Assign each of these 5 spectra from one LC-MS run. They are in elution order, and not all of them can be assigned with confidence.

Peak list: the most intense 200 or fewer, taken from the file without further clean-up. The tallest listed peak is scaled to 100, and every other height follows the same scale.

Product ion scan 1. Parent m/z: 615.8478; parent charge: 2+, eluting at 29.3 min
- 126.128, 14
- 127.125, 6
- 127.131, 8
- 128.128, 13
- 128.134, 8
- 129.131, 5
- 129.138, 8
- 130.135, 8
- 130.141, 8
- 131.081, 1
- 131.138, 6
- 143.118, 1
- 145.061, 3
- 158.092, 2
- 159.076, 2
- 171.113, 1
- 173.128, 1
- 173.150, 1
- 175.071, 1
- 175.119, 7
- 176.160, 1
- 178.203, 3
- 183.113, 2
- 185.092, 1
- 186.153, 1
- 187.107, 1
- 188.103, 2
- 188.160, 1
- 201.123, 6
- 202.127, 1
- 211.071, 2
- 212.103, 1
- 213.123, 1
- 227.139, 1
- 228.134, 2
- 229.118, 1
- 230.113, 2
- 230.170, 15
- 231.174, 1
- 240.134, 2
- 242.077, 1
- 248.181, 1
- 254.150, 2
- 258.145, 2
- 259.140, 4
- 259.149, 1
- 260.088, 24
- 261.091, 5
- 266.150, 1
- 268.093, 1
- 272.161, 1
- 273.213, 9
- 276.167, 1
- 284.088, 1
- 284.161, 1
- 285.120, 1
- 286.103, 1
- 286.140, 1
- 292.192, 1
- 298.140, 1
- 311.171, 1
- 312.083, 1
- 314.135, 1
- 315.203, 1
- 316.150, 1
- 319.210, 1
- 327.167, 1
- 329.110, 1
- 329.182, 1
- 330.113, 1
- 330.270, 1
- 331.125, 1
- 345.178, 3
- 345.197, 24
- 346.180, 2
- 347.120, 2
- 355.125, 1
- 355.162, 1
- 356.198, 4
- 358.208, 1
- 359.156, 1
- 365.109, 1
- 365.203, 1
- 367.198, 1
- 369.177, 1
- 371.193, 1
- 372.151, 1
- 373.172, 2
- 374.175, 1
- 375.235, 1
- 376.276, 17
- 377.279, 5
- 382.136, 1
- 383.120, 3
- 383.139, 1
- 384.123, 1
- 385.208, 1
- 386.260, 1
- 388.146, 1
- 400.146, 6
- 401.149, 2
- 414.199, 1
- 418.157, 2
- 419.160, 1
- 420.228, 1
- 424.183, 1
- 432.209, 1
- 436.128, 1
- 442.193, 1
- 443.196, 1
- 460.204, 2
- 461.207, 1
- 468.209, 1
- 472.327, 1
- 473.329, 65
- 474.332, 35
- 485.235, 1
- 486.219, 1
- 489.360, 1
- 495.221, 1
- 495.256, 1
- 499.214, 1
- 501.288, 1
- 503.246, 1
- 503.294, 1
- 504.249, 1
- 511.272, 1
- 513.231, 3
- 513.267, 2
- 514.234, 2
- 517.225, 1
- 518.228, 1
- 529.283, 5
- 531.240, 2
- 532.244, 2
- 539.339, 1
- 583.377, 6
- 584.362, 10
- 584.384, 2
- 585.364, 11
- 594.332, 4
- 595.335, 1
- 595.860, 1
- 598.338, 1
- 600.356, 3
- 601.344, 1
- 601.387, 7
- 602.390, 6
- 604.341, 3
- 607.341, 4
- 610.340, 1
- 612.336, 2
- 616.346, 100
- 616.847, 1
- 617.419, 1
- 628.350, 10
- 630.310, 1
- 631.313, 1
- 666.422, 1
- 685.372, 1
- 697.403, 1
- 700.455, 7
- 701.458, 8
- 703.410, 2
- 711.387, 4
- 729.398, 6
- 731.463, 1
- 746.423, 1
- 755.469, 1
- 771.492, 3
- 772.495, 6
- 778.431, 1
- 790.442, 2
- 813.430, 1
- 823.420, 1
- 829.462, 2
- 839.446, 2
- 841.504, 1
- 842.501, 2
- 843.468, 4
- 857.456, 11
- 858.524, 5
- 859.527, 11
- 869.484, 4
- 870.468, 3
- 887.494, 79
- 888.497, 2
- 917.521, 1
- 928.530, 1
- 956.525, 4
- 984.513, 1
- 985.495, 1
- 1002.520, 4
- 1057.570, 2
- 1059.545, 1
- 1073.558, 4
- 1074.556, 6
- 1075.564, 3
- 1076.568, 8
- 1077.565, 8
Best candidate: SGDISAVQPK(+229.16)
Reliability: 0.99
Other contenders: -
Precursor mass error: -0.7 ppm; Neutral mass: 1229.681 Da
Peaks accounted for:
* 376.276 = y1
* 473.329 = y2
* 601.387 = y3
* 700.455 = y4
* 771.492 = y5
* 858.524 = y6
* 145.061 = b2
* 260.088 = b3
* 373.172 = b4
* 460.204 = b5
* 531.240 = b6
* 630.310 = b7
* 583.377 = y3-H2O
* 584.362 = y3-NH3
* 841.504 = y6-NH3
* 242.077 = b3-H2O
* 355.162 = b4-H2O
* 442.193 = b5-H2O
* 513.231 = b6-H2O
* 345.178 = a4
* 432.209 = a5
* 503.246 = a6
* 607.341 = p-NH3^2
* 240.134 = SAV-H2O internal
* 254.150 = ISA-H2O internal
* 258.145 = SAV internal
* 272.161 = ISA internal
* 286.140 = GDI internal
* 298.140 = DIS-H2O internal
* 316.150 = DIS internal
* 230.170 = tag ion
* 126.128 = reporter
* 127.125 = reporter
* 127.131 = reporter
* 128.128 = reporter
* 128.134 = reporter
* 129.131 = reporter
* 129.138 = reporter
* 130.135 = reporter
* 130.141 = reporter
* 131.138 = reporter
* 231.174 = tag ion isotope
* 259.149 = SAV internal isotope
* 261.091 = b3 isotope
* 346.180 = a4 isotope
* 374.175 = b4 isotope
* 377.279 = y1 isotope
* 443.196 = b5-H2O isotope
* 461.207 = b5 isotope
* 474.332 = y2 isotope
* 532.244 = b6 isotope
* 584.384 = y3-H2O isotope
* 631.313 = b7 isotope

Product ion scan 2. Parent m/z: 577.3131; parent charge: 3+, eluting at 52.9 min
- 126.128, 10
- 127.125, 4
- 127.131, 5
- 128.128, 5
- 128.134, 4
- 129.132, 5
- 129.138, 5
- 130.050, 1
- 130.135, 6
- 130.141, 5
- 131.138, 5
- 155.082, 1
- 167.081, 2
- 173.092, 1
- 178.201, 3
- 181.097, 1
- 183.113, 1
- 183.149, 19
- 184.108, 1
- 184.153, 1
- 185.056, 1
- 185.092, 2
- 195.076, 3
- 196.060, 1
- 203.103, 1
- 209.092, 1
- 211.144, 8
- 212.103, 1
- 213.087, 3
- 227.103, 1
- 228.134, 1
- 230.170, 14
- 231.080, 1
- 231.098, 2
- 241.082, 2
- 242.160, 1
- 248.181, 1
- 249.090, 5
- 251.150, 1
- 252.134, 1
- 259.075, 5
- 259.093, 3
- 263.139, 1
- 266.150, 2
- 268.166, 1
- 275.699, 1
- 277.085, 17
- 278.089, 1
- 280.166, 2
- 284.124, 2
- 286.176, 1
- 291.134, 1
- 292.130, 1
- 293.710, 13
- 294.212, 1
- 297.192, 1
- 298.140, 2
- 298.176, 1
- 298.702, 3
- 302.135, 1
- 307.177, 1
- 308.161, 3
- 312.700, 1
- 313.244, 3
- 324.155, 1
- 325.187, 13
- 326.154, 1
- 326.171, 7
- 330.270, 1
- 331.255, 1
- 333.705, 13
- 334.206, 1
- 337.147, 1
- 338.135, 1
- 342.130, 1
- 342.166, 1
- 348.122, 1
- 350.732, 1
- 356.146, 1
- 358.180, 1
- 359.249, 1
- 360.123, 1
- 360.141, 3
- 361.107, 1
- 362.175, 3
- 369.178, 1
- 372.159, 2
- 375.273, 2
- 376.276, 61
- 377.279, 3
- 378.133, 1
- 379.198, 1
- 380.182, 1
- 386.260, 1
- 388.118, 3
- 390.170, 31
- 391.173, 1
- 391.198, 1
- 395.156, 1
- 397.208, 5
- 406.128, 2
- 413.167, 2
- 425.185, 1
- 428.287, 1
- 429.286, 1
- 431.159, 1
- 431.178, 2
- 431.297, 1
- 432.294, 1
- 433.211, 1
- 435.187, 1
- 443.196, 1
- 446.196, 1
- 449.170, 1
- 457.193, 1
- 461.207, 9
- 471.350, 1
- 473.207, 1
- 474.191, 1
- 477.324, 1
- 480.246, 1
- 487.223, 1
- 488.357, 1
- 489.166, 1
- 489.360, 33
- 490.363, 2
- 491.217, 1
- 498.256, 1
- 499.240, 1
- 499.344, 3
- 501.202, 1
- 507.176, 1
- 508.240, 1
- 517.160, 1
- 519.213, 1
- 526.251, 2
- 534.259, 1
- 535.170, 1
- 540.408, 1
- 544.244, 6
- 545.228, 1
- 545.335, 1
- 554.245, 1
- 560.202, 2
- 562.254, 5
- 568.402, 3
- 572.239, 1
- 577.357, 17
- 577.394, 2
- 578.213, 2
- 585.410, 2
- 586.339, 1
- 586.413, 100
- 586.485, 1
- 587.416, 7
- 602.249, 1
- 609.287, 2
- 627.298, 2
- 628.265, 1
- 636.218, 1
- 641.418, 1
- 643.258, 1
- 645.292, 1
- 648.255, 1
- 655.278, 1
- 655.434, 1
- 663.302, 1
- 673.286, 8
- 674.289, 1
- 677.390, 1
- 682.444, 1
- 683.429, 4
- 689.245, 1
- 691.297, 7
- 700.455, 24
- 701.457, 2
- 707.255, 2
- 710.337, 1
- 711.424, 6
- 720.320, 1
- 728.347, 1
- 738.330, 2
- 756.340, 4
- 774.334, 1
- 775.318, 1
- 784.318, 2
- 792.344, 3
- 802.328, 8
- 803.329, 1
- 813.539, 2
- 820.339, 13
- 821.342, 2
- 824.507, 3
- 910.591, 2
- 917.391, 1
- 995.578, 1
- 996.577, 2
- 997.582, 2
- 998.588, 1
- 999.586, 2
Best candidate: M(+15.99)EIATEEPLNPIK(+229.16)
Reliability: 0.99
Other contenders: -
Precursor mass error: +0.2 ppm; Neutral mass: 1728.917 Da
Peaks accounted for:
* 376.276 = y1
* 489.360 = y2
* 586.413 = y3
* 293.710 = y3^2
* 700.455 = y4
* 350.732 = y4^2
* 813.539 = y5
* 910.591 = y6
* 277.085 = b2
* 390.170 = b3
* 461.207 = b4
* 562.254 = b5
* 691.297 = b6
* 820.339 = b7
* 917.391 = b8
* 359.249 = y1-NH3
* 471.350 = y2-H2O
* 568.402 = y3-H2O
* 682.444 = y4-H2O
* 683.429 = y4-NH3
* 213.087 = b2-CH4SO
* 259.075 = b2-H2O
* 326.171 = b3-CH4SO
* 372.159 = b3-H2O
* 397.208 = b4-CH4SO
* 443.196 = b4-H2O
* 498.256 = b5-CH4SO
* 544.244 = b5-H2O
* 627.298 = b6-CH4SO
* 673.286 = b6-H2O
* 756.340 = b7-CH4SO
* 802.328 = b7-H2O
* 249.090 = a2
* 362.175 = a3
* 433.211 = a4
* 534.259 = a5
* 663.302 = a6
* 792.344 = a7
* 155.082 = AT-H2O internal
* 173.092 = AT internal
* 183.149 = PL-CO internal
* 184.108 = NP-CO internal
* 203.103 = TE-CO internal
* 209.092 = EP-H2O internal
* 211.144 = PL internal
* 212.103 = NP internal
* 227.103 = EP internal
* 228.134 = LN internal
* 231.098 = TE internal
* 241.082 = EE-H2O internal
* 259.093 = EE internal
* 268.166 = IAT-H2O internal
* 284.124 = ATE-H2O internal
* 286.176 = IAT internal
* 302.135 = ATE internal
* 325.187 = PLN internal
* 338.135 = EEP-H2O internal
* 342.130 = TEE-H2O internal
* 356.146 = EEP internal
* 360.141 = TEE internal
* 431.178 = ATEE internal
* 457.193 = TEEP internal
* 230.170 = tag ion
* 126.128 = reporter
* 127.125 = reporter
* 127.131 = reporter
* 128.128 = reporter
* 128.134 = reporter
* 129.132 = reporter
* 129.138 = reporter
* 130.135 = reporter
* 130.141 = reporter
* 131.138 = reporter
* 184.153 = PL-CO internal isotope
* 278.089 = b2 isotope
* 294.212 = y3^2 isotope
* 377.279 = y1 isotope
* 391.173 = b3 isotope
* 490.363 = y2 isotope
* 587.416 = y3 isotope
* 674.289 = b6-H2O isotope
* 701.457 = y4 isotope
* 803.329 = b7-H2O isotope
* 821.342 = b7 isotope

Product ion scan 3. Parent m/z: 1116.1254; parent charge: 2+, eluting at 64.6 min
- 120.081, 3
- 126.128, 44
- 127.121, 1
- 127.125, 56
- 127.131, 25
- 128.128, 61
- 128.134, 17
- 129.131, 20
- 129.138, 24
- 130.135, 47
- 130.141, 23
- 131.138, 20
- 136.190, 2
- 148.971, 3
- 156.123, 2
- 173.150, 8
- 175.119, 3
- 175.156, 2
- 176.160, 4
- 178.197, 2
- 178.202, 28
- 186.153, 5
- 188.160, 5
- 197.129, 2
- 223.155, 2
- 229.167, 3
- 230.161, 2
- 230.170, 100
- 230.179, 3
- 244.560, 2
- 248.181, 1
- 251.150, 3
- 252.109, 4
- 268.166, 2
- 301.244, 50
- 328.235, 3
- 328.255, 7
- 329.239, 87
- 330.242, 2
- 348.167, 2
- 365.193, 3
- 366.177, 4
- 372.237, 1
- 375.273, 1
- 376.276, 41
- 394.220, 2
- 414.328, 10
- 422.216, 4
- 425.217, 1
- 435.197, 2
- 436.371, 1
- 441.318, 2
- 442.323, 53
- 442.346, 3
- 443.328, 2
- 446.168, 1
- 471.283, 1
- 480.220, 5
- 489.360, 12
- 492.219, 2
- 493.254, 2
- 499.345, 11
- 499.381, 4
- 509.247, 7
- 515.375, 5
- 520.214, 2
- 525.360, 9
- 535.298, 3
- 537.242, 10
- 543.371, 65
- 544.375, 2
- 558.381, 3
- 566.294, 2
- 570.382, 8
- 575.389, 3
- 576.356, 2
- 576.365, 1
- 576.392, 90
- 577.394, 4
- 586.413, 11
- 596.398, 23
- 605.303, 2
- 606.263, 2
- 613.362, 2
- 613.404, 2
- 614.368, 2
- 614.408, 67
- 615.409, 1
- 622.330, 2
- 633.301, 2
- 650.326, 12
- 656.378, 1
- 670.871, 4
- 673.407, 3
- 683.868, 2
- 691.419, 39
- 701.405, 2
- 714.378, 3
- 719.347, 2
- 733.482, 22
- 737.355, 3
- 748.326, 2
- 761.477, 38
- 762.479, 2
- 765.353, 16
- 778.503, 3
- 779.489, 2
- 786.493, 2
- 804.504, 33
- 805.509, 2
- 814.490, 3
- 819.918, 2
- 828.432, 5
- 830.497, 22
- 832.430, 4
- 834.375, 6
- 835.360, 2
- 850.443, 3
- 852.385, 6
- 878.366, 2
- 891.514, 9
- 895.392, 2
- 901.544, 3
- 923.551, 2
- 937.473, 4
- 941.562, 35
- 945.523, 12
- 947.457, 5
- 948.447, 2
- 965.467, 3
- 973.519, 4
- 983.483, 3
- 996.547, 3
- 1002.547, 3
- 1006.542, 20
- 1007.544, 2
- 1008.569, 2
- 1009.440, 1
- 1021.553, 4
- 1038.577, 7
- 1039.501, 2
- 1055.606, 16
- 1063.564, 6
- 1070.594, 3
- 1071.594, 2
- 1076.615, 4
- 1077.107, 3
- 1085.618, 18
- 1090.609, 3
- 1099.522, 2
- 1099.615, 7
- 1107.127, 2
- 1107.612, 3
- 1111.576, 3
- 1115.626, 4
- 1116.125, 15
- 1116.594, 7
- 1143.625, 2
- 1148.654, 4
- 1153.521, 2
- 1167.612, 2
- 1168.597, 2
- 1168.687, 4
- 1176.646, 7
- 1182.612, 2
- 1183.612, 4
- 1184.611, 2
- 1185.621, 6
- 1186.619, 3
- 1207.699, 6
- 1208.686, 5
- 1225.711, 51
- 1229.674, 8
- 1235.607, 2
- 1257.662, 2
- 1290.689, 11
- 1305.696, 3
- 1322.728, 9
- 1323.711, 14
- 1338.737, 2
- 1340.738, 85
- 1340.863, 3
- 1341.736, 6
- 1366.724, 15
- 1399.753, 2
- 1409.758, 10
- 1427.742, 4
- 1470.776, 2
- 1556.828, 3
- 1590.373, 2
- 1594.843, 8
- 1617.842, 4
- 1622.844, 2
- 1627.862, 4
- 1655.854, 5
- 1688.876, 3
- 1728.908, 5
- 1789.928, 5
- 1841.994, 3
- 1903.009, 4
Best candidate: not identified
Neutral mass: 2230.236 Da

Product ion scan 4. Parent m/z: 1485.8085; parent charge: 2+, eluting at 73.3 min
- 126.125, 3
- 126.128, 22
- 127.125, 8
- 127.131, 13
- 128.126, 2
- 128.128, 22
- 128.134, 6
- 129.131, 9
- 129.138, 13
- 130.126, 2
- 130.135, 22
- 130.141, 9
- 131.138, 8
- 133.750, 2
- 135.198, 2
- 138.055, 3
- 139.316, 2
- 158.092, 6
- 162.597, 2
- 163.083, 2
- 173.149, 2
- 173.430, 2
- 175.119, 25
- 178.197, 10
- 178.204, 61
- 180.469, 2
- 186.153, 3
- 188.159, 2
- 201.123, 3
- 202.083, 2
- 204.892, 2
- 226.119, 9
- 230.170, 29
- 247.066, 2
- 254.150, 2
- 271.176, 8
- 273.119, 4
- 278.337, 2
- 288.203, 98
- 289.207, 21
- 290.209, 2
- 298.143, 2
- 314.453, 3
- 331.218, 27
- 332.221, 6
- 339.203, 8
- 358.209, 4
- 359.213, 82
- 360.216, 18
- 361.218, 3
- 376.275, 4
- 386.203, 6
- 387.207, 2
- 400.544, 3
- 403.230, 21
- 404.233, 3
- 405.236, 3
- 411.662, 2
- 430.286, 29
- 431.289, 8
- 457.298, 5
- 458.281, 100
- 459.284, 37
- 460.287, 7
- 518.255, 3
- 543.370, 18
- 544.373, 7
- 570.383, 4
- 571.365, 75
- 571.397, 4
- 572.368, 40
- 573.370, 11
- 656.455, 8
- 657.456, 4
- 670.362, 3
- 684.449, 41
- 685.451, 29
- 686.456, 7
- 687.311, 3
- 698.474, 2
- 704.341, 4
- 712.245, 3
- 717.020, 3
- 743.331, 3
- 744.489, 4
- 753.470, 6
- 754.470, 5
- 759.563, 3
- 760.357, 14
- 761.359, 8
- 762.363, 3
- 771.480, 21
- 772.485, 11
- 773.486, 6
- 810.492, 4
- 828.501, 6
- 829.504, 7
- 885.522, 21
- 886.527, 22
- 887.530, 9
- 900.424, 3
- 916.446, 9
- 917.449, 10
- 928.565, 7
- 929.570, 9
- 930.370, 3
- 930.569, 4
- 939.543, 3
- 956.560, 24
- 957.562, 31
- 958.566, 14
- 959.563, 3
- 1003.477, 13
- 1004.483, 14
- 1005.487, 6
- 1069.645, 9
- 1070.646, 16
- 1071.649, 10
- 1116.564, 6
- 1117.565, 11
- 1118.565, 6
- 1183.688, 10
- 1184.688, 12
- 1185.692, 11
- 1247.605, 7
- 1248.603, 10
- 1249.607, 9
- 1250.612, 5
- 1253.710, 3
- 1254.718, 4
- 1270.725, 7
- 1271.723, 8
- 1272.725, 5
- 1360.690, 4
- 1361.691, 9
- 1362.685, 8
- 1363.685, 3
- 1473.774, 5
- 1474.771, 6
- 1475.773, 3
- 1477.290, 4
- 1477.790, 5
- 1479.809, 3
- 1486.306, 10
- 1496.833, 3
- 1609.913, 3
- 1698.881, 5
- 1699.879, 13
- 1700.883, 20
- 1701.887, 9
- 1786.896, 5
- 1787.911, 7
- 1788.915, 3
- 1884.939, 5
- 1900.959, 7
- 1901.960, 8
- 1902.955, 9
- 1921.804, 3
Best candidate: (+229.16)-EVILSGGAINSPQ(+0.98)LLMLSGVGNADDLR via the M+1 peak
Reliability: 0.45
Other contenders: (+229.16)-EVILSGGAINSPQLLMLSGVGNADDLR via the M+2 peak (prob. 0.40)
The 1 Da shift has two readings: isotope or deamidation.
Neutral mass: 2969.602 Da (M+1 peak)
Peaks accounted for (best match):
* 175.119 = y1
* 288.203 = y2
* 403.230 = y3
* 518.255 = y4
* 760.357 = y7
* 916.446 = y9
* 1003.477 = y10
* 1116.564 = y11
* 1247.605 = y12
* 1360.690 = y13
* 1473.774 = y14
* 1699.879 = y16
* 1786.896 = y17
* 1900.959 = y18
* 359.213 = b1
* 458.281 = b2
* 571.365 = b3
* 684.449 = b4
* 771.480 = b5
* 828.501 = b6
* 885.522 = b7
* 956.560 = b8
* 1069.645 = b9
* 1183.688 = b10
* 1270.725 = b11
* 1609.913 = b14
* 158.092 = y1-NH3
* 271.176 = y2-NH3
* 386.203 = y3-NH3
* 743.331 = y7-NH3
* 753.470 = b5-H2O
* 810.492 = b6-H2O
* 331.218 = a1
* 430.286 = a2
* 543.370 = a3
* 656.455 = a4
* 928.565 = a8
* 201.123 = LS internal
* 202.083 = NS internal
* 273.119 = SGGA internal
* 230.170 = tag ion
* 126.125 = reporter
* 126.128 = reporter
* 127.125 = reporter
* 127.131 = reporter
* 128.126 = reporter
* 128.128 = reporter
* 128.134 = reporter
* 129.131 = reporter
* 129.138 = reporter
* 130.135 = reporter
* 130.141 = reporter
* 131.138 = reporter
* 289.207 = y2 isotope
* 290.209 = y2 2nd isotope
* 332.221 = a1 isotope
* 360.216 = b1 isotope
* 361.218 = b1 2nd isotope
* 387.207 = y3-NH3 isotope
* 404.233 = y3 isotope
* 431.289 = a2 isotope
* 459.284 = b2 isotope
* 460.287 = b2 2nd isotope
* 544.373 = a3 isotope
* 572.368 = b3 isotope
* 573.370 = b3 2nd isotope
* 657.456 = a4 isotope
* 685.451 = b4 isotope
* 686.456 = b4 2nd isotope
* 754.470 = b5-H2O isotope
* 761.359 = y7 isotope
* 762.363 = y7 2nd isotope
* 772.485 = b5 isotope
* 773.486 = b5 2nd isotope
* 829.504 = b6 isotope
* 886.527 = b7 isotope
* 887.530 = b7 2nd isotope
* 917.449 = y9 isotope
* 929.570 = a8 isotope
* 930.569 = a8 2nd isotope
* 957.562 = b8 isotope
* 958.566 = b8 2nd isotope
* 959.563 = b8 3rd isotope
* 1004.483 = y10 isotope
* 1005.487 = y10 2nd isotope
* 1070.646 = b9 isotope
* 1071.649 = b9 2nd isotope
* 1117.565 = y11 isotope
* 1118.565 = y11 2nd isotope
* 1184.688 = b10 isotope
* 1185.692 = b10 2nd isotope
* 1248.603 = y12 isotope
* 1249.607 = y12 2nd isotope
* 1250.612 = y12 3rd isotope
* 1271.723 = b11 isotope
* 1272.725 = b11 2nd isotope
* 1361.691 = y13 isotope
* 1362.685 = y13 2nd isotope
* 1363.685 = y13 3rd isotope
* 1474.771 = y14 isotope
* 1475.773 = y14 2nd isotope
* 1700.883 = y16 isotope
* 1701.887 = y16 2nd isotope
* 1787.911 = y17 isotope
* 1788.915 = y17 2nd isotope
* 1901.960 = y18 isotope
* 1902.955 = y18 2nd isotope

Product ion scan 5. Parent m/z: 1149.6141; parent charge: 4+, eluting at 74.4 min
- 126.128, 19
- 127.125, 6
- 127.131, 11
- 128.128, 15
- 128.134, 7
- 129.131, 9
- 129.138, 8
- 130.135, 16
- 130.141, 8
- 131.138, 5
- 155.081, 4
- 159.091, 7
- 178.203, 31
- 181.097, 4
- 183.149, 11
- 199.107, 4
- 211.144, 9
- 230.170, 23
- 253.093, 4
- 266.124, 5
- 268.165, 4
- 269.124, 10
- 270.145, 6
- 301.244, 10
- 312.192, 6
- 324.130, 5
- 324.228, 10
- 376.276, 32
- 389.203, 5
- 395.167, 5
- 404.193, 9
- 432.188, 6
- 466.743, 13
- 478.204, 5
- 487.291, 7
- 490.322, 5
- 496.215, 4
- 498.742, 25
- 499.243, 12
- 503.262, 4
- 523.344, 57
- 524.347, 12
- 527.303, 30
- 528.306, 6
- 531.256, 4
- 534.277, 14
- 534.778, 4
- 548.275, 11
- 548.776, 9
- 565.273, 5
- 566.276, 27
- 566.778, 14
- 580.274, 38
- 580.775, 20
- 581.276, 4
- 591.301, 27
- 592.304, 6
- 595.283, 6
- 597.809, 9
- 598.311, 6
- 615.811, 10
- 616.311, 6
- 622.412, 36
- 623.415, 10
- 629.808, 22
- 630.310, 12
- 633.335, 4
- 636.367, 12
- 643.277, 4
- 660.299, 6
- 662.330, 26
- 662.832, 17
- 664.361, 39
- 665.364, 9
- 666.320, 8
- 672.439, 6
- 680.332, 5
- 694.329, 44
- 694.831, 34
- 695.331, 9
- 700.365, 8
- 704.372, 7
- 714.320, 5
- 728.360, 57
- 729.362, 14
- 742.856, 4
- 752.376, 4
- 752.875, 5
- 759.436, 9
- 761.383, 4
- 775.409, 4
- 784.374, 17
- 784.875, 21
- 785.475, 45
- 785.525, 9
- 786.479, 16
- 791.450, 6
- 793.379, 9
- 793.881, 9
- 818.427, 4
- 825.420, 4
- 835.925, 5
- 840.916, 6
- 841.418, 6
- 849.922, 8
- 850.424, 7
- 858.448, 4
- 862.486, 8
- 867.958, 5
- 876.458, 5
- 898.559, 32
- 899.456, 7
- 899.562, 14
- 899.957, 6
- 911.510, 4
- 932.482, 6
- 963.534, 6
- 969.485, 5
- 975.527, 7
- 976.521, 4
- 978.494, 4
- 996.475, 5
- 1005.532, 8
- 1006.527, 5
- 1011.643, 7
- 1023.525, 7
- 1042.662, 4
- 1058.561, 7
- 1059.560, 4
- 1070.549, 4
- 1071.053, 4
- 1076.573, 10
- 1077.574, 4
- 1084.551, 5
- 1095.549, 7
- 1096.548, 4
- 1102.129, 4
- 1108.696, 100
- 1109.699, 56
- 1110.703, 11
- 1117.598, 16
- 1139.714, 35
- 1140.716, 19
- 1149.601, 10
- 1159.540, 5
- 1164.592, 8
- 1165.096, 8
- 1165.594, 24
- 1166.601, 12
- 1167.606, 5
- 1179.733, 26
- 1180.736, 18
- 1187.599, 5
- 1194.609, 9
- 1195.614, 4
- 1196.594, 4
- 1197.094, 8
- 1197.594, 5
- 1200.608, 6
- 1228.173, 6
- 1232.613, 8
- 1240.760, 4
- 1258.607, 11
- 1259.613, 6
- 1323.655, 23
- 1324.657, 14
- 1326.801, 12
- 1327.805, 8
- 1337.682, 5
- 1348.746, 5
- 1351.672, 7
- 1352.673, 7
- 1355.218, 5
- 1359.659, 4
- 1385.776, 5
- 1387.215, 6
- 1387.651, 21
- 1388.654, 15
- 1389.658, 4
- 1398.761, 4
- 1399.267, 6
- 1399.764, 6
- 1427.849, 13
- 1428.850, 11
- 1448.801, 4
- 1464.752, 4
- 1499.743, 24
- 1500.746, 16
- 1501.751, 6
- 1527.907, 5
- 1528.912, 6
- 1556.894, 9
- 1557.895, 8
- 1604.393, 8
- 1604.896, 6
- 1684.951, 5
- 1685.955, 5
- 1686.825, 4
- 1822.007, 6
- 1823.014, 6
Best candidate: (+229.16)-VM(+15.99)DHPGNYVEPTIVTGLAHDAPIVHQETFAPILYVFK(+229.16) via the M+2 peak
Reliability: 0.99
Other contenders: -
Neutral mass: 4594.427 Da (M+2 peak)
Peaks accounted for:
* 376.276 = y1
* 523.344 = y2
* 622.412 = y3
* 785.475 = y4
* 898.559 = y5
* 1011.643 = y6
* 1108.696 = y7
* 1179.733 = y8
* 1326.801 = y9
* 1427.849 = y10
* 1556.894 = y11
* 1684.951 = y12
* 1822.007 = y13
* 911.510 = y13^2
* 1398.761 = y23^2
* 591.301 = b3
* 728.360 = b4
* 996.475 = b7
* 498.742 = b7^2
* 1159.540 = b8
* 580.274 = b8^2
* 1258.607 = b9
* 629.808 = b9^2
* 1387.651 = b10
* 694.329 = b10^2
* 742.856 = b11^2
* 793.379 = b12^2
* 849.922 = b13^2
* 899.456 = b14^2
* 978.494 = b16^2
* 1070.549 = b18^2
* 1196.594 = b20^2
* 527.303 = b3-CH4SO
* 664.361 = b4-CH4SO
* 932.482 = b7-CH4SO
* 1095.549 = b8-CH4SO
* 1194.609 = b9-CH4SO
* 1323.655 = b10-CH4SO
* 784.374 = b12-H2O^2
* 840.916 = b13-H2O^2
* 969.485 = b16-H2O^2
* 1187.599 = b20-H2O^2
* 301.244 = a1
* 700.365 = a4
* 1359.659 = a10
* 155.081 = PG internal
* 181.097 = PT-H2O internal
* 183.149 = PI-CO internal
* 199.107 = PT internal
* 211.144 = PI internal
* 253.093 = DH internal
* 266.124 = HQ internal
* 269.124 = PGN internal
* 312.192 = PTI internal
* 324.130 = AHD internal
* 324.228 = PIL internal
* 395.167 = HQE internal
* 432.188 = PGNY internal
* 487.291 = PILY internal
* 496.215 = HQET internal
* 531.256 = PGNYV internal
* 660.299 = PGNYVE internal
* 704.372 = PIVHQE internal
* 230.170 = tag ion
* 126.128 = reporter
* 127.125 = reporter
* 127.131 = reporter
* 128.128 = reporter
* 128.134 = reporter
* 129.131 = reporter
* 129.138 = reporter
* 130.135 = reporter
* 130.141 = reporter
* 131.138 = reporter
* 499.243 = b7^2 isotope
* 524.347 = y2 isotope
* 528.306 = b3-CH4SO isotope
* 580.775 = b8^2 isotope
* 581.276 = b8^2 2nd isotope
* 592.304 = b3 isotope
* 623.415 = y3 isotope
* 630.310 = b9^2 isotope
* 665.364 = b4-CH4SO isotope
* 694.831 = b10^2 isotope
* 695.331 = b10^2 2nd isotope
* 729.362 = b4 isotope
* 784.875 = b12-H2O^2 isotope
* 786.479 = y4 isotope
* 793.881 = b12^2 isotope
* 841.418 = b13-H2O^2 isotope
* 850.424 = b13^2 isotope
* 899.562 = y5 isotope
* 899.957 = b14^2 isotope
* 1071.053 = b18^2 isotope
* 1096.548 = b8-CH4SO isotope
* 1109.699 = y7 isotope
* 1110.703 = y7 2nd isotope
* 1180.736 = y8 isotope
* 1195.614 = b9-CH4SO isotope
* 1197.094 = b20^2 isotope
* 1197.594 = b20^2 2nd isotope
* 1259.613 = b9 isotope
* 1324.657 = b10-CH4SO isotope
* 1327.805 = y9 isotope
* 1388.654 = b10 isotope
* 1389.658 = b10 2nd isotope
* 1399.267 = y23^2 isotope
* 1399.764 = y23^2 2nd isotope
* 1428.850 = y10 isotope
* 1557.895 = y11 isotope
* 1685.955 = y12 isotope
* 1823.014 = y13 isotope

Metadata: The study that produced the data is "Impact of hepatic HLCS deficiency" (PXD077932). The origin of the sample is Mus musculus. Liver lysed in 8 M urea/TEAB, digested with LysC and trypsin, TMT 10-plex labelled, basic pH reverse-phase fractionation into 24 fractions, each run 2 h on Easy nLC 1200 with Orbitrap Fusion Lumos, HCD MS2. Conditions of this sample: run type: fraction series; material: liver; genotype: Hlcs floxed; time: 24 h fasted; tmt mix: eGFP-injected control and iCre-injected Hlcs liver knockout; fraction: 10. The protease here was trypsin. Measured on Orbitrap Fusion Lumos (HCD).